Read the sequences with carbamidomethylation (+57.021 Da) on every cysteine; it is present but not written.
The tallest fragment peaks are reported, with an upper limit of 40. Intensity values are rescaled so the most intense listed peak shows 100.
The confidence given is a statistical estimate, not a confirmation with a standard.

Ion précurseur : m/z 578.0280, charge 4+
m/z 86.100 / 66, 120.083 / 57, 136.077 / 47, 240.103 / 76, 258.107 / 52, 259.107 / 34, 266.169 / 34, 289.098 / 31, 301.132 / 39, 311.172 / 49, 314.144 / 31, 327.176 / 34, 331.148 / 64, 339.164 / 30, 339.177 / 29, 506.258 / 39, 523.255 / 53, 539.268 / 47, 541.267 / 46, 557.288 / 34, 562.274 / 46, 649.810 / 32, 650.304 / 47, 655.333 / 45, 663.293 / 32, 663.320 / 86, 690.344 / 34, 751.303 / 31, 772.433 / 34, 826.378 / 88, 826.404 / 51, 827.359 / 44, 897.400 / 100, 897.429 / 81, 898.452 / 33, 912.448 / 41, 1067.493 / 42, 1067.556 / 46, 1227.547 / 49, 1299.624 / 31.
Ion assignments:
y4+	562.274
y5+ +T	663.320
y6+ +Y	826.378
y7+ +A	897.400
y10+ +CGL	1227.547
y11++ +A	649.810
b2+ +EQ	258.107
b5+ +VPS	541.267
b9+	912.448
b13+	1299.624
b2-H2O+	240.103
b3-H2O+	339.164
b5-H2O+	523.255
internal-GSN	259.107
internal-ACG	289.098
internal-VAC	331.148
Imm-Y	136.077
Peptide matches:
1. EQVPSLGSNVACGLAYTDYHK (prob. 0.90)
Mods: only the fixed ones
Monoisotopic mass: 2308.0794 Da
Backbone bonds with an ion: 10 of 20
Observed mass: 2308.083 Da
Order not fixed by the main ion series: E1-Q2, V3-S5, L6-N9, C12-G13, D18-K21

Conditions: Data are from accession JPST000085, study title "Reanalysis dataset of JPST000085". The sample was sourced from Homo sapiens. Conditions of this sample: strain: 585A1 induced pluripotent stem cell line; material: cells. For digestion, trypsin was used. Data were collected on TripleTOF 5600.